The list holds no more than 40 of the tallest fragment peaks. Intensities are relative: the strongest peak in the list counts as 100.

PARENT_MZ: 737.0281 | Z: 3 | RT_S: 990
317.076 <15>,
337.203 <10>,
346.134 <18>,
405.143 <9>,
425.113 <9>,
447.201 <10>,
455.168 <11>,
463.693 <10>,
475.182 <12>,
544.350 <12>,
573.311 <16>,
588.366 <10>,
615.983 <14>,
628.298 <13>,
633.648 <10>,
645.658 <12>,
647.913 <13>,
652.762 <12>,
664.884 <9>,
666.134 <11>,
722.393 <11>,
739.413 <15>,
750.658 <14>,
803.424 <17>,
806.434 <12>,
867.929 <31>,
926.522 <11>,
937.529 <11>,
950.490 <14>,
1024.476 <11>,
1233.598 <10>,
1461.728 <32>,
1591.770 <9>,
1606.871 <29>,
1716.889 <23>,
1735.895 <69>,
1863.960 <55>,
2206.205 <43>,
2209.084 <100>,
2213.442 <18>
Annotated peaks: 346.134 = b3; 475.182 = b4; 544.350 = y4; 645.658 = y16^3; 803.424 = y13^2; 867.929 = y14^2; 1716.889 = y14-18; 1863.960 = y15
Proposed peptide: (pyro)-QYAEEYDAQDKELVQLKR [60%]
Observed mass: 2208.062 Da

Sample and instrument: Sample source (organism): Triticum aestivum. Water-soluble root proteins separated by SDS-PAGE; immunoreactive bands excised, reduced (DTT), alkylated, in-gel trypsin digested, RP-SPE cleaned; nanoElute C18 40 cm nano-LC on timsTOF Pro, positive mode data-dependent MS/MS. Recorded for this sample: strain: Kazanskaya Yubileinaya; material: root tips; extract: water-soluble proteins, in-gel trypsin digest of excised gel band. Digested with trypsin. Instrument for these spectra: timsTOF Pro 2.